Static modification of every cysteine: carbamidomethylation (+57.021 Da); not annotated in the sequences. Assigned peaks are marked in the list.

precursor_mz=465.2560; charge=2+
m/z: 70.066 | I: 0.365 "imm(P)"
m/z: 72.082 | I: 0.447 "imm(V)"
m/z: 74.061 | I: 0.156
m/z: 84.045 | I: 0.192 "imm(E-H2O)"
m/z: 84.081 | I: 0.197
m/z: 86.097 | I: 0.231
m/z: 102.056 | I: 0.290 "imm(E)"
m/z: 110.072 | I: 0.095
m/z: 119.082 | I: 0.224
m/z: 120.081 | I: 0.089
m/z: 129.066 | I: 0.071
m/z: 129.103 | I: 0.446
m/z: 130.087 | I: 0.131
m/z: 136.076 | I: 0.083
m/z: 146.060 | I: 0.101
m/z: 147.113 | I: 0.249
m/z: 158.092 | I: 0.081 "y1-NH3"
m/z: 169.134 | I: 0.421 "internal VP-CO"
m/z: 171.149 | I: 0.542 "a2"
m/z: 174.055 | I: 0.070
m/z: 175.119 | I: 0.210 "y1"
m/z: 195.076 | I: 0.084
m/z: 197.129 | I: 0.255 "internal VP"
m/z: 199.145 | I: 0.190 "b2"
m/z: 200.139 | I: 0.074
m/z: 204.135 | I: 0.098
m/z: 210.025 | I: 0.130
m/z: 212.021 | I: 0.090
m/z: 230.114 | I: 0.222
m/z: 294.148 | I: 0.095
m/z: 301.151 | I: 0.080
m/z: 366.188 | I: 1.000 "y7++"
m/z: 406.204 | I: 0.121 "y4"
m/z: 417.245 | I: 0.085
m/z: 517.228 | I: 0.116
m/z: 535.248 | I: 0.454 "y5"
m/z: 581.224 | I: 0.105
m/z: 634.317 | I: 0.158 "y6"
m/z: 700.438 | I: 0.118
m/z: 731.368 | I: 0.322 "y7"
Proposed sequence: VVPVESGSR - 99%
Mass error: -0.4 ppm
Explained intensity: 59%
Protein match: Tryptophan synthase (Esi_0036_0051, D8LLB1)
Species: Ectocarpus siliculosus
Precursor neutral mass: 928.497 Da
Residues the ladder does not order: S6-S8

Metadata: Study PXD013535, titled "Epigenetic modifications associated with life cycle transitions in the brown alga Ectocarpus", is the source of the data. Sample organism: Ectocarpus siliculosus. Proteolysis: trypsin. Spectra were recorded on Q Exactive HF-X using HCD fragmentation.